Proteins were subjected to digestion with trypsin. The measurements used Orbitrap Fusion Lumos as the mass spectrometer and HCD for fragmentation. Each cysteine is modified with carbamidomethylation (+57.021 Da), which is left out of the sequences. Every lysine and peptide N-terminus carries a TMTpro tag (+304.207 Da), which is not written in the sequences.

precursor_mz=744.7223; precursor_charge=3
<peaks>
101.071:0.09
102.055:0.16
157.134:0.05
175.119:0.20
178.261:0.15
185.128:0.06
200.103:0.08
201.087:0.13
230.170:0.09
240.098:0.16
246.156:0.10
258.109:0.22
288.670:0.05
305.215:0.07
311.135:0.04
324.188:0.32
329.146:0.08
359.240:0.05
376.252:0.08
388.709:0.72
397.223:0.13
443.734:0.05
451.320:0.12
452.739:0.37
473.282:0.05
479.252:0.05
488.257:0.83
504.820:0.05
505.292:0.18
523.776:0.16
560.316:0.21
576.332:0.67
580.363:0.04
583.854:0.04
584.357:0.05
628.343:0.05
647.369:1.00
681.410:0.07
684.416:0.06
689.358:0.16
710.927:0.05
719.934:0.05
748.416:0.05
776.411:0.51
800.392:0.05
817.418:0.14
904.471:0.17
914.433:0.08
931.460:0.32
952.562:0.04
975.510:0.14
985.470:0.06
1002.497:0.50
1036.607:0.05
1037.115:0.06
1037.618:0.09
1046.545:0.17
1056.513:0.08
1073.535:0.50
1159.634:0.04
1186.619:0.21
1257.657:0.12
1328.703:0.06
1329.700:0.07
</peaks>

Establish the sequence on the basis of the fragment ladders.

Precursor (3+) at m/z 744.7223: neutral mass 2231.145 Da.

From a start of water plus a proton (19.018), the y ions read from the C-terminal end:
y1 175.119: +156.101 = R
y2 246.156: +71.037 = A
y3 359.240: +113.084 = L/I
y4 473.282: +114.042 = N
y5 560.316: +87.034 = S
y6 689.358: +129.042 = E
y7 817.418: +128.060 = Q
y8 931.460: +114.042 = N
y9 1002.497: +71.037 = A
y10 1073.535: +71.038 = A
y11 1186.619: +113.084 = L/I
y12 1257.657: +71.038 = A
y13 1328.703: +71.046 = A
End of the y ladder to MH+: 903.45 = an unresolved gap

b series, read from the N-terminus, starting from a proton (1.007):
b1 376.252: +375.245 = A with the terminal +304.21
b2 505.292: +129.040 = E
b3 576.332: +71.040 = A
b4 647.369: +71.037 = A
b5 776.411: +129.042 = E
b6 904.471: +128.060 = Q
b7 975.510: +71.039 = A
b8 1046.545: +71.035 = A
b9 1159.634: +113.089 = L/I

The match is the peptide AEAAEQAALAANQESNIAR. Its calculated mass is 2231.147 Da. The ladders do not distinguish L from I.

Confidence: almost certain
Fragment ions: immonium Q 101.071 | immonium E 102.055 | AL-CO internal 157.134 | y(1)+ 175.119 | AL internal 185.128 | QA internal 200.103 | EA internal 201.087 | EQ-H2O internal 240.098 | y(2)+ 246.156 | EQ internal 258.109 | whole tag 305.215 | AEQ-H2O internal 311.135 | AEQ internal 329.146 | y(3)+ 359.240 | b(1)+ 376.252 | y(4)+ 473.282 | b(2)+ 505.292 | y(5)+ 560.316 | b(3)+ 576.332 | b(4)+ 647.369 | y(6)+ 689.358 | a(5)+ 748.416 | b(5)+ 776.411 | y(7)-NH3+ 800.392 | y(7)+ 817.418 | b(6)+ 904.471 | y(8)-NH3+ 914.433 | y(8)+ 931.460 | b(7)+ 975.510 | y(9)-NH3+ 985.470 | y(9)+ 1002.497 | b(8)+ 1046.545 | y(10)-NH3+ 1056.513 | y(10)+ 1073.535 | b(9)+ 1159.634 | y(11)+ 1186.619 | y(12)+ 1257.657 | y(13)+ 1328.703 | y(13)+ iso1 1329.700